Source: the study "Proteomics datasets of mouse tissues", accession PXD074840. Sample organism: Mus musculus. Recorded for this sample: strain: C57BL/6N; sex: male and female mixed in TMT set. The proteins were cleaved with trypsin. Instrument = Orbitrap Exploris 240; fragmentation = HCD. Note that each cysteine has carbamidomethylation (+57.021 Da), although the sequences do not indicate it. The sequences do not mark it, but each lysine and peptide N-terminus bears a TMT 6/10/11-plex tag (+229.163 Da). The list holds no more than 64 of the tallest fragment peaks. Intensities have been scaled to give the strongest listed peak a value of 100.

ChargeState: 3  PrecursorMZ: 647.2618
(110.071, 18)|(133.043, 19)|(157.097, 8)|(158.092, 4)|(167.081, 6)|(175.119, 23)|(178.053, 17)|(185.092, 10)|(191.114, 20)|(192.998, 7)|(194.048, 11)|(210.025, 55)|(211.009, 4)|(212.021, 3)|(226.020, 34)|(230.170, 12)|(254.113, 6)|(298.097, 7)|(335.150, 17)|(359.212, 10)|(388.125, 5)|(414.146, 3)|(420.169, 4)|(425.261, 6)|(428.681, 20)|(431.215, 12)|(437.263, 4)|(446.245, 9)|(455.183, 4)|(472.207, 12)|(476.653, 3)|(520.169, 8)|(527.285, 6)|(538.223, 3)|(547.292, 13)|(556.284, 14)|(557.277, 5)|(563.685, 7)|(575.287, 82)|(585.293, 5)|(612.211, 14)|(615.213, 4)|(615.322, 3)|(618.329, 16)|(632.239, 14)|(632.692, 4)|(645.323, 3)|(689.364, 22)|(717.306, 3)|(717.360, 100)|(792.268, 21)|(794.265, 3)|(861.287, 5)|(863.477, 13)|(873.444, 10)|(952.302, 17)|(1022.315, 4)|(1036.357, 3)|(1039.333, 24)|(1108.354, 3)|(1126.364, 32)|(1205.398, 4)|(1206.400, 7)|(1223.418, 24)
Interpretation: ESEAAPSSCCCHCR - 0.99
Modified residues: only the fixed ones | Formula: C70[13C]4H119N24[15N]O28S4 | Bonds covered: 12 of 13 | Precursor neutral mass: 1938.764 Da | Stretches of unproven order: none
Peak identities: 175.119 -> y_1, 335.150 -> y_2, 472.207 -> y_3, 632.239 -> y_4, 792.268 -> y_5, 952.302 -> y_6, 476.653 -> y_6++, 1039.333 -> y_7, 520.169 -> y_7++, 1126.364 -> y_8, 563.685 -> y_8++, 1223.418 -> y_9, 612.211 -> y_9++, 359.212 -> b_1, 446.245 -> b_2, 575.287 -> b_3, 717.360 -> b_5, 158.092 -> y_1-NH3, 455.183 -> y_3-NH3, 615.213 -> y_4-NH3, 388.125 -> y_5-NH3++, 1022.315 -> y_7-NH3, 1108.354 -> y_8-H2O, 1205.398 -> y_9-H2O, 1206.400 -> y_9-NH3, 557.277 -> b_3-H2O, 547.292 -> a_3, 689.364 -> a_5, 157.097 -> internal-PS-CO, 167.081 -> internal-PS-H2O, 185.092 -> internal-PS, 298.097 -> internal-CH, 110.071 -> H immonium, 133.043 -> C(cam) immonium, 230.170 -> whole tag